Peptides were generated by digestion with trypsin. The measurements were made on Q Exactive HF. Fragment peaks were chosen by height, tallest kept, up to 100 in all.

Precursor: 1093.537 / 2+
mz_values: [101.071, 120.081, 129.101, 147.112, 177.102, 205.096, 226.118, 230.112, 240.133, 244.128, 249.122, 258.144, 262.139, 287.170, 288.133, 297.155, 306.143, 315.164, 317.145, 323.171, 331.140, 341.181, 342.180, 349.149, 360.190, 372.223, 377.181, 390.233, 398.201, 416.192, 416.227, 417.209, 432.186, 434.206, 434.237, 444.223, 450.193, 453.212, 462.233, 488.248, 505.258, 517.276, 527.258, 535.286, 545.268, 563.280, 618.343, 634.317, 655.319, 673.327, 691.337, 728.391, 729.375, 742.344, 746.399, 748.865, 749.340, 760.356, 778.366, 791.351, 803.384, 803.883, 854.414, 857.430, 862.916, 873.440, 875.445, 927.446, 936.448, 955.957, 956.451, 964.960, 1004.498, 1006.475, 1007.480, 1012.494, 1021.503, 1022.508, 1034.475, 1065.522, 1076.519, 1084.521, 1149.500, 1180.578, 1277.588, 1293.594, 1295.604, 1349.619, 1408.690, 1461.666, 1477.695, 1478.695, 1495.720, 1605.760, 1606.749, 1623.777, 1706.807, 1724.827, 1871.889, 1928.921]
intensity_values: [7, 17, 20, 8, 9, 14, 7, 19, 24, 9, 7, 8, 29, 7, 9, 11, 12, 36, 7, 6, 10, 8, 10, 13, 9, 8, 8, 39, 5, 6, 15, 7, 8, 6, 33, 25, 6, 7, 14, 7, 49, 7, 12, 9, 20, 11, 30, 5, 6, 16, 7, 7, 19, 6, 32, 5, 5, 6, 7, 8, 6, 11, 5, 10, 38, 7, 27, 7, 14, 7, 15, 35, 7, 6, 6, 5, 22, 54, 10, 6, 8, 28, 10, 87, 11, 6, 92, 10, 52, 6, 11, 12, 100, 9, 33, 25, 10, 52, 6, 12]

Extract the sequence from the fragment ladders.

The precursor has m/z 1093.537 and charge 2+, which gives a neutral mass of 2185.059 Da.

y-ion series, C-terminus onward, starting at 19.018 (water plus a proton):
y1 147.112: +128.094 = K
y2 262.139: +115.027 = D
y3 390.233: +128.094 = K
y4 505.258: +115.025 = D
y5 618.343: +113.085 = L/I
y6 746.399: +128.056 = Q
y7 875.445: +129.046 = E
y8 1022.508: +147.063 = F
y10 1180.578: +158.070 = a gap that may be A + S, or G + T (this step gives no order)
y11 1295.604: +115.026 = D
y12 1408.690: +113.086 = L/I
y13 1495.720: +87.030 = S
y14 1623.777: +128.057 = Q
y15 1724.827: +101.050 = T
y16 1871.889: +147.062 = F
y17 1928.921: +57.032 = G
Remaining mass between the last y ion and MH+: 257.15 = a gap that may be E + K, or R + T (this step gives no order)

b series read N-terminus first; origin at a proton (1.007):
b? 258.144: +257.137 = a gap that may be E + K, or R + T (this step gives no order)
b? 315.164: +57.020 = G
b? 462.233: +147.069 = F
b? 563.280: +101.047 = T
b? 691.337: +128.057 = Q
b? 778.366: +87.029 = S
b? 1006.475: +228.109 = a gap that may be D + L/I, or E + V, or M + P (this step gives no order)

From these steps alone: [257.137 Da]GFTQSLD[158.070 Da]FEQLDKDK. L stands for leucine or isoleucine, which have the same mass.

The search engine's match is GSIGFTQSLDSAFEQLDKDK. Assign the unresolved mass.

Gap 257.137 -> GSI (257.138)
Gap 158.070 -> SA (158.069)
The peptide's calculated mass is 2185.054 Da.

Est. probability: 0.99
Assigned peaks: 147.112 (y1), 262.139 (y2), 390.233 (y3), 505.258 (y4), 618.343 (y5), 746.399 (y6), 875.445 (y7), 1022.508 (y8), 1180.578 (y10), 1295.604 (y11), 1408.690 (y12), 1495.720 (y13), 1623.777 (y14), 1724.827 (y15), 862.916 (y15++), 1871.889 (y16), 936.448 (y16++), 1928.921 (y17), 964.960 (y17++), 1021.503 (y18++), 258.144 (b3), 315.164 (b4), 462.233 (b5), 563.280 (b6), 691.337 (b7), 778.366 (b8), 1006.475 (b10), 129.101 (y1-H2O), 244.128 (y2-H2O), 372.223 (y3-H2O), 728.391 (y6-H2O), 729.375 (y6-NH3), 857.430 (y7-H2O), 1004.498 (y8-H2O), 1076.519 (y9-NH3), 1277.588 (y11-H2O), 1478.695 (y13-NH3), 1605.760 (y14-H2O), 1606.749 (y14-NH3), 803.384 (y14-H2O++), 803.883 (y14-NH3++), 1706.807 (y15-H2O), 927.446 (y16-H2O++), 955.957 (y17-H2O++), 956.451 (y17-NH3++), 1012.494 (y18-H2O++), 240.133 (b3-H2O), 297.155 (b4-H2O), 444.223 (b5-H2O), 545.268 (b6-H2O), 673.327 (b7-H2O), 760.356 (b8-H2O), 873.440 (b9-H2O), 1293.594 (b13-H2O), 287.170 (a4), 434.237 (a5), 535.286 (a6), 1084.521 (precursor-H2O++), 177.102 (int. GF-CO), 205.096 (int. GF), 230.112 (int. TQ), 249.122 (int. FT), 288.133 (int. GFT-H2O), 306.143 (int. GFT), 317.145 (int. TQS), 377.181 (int. FTQ), 101.071 (imm Q), 120.081 (imm F), 1007.480 (b10 isotope)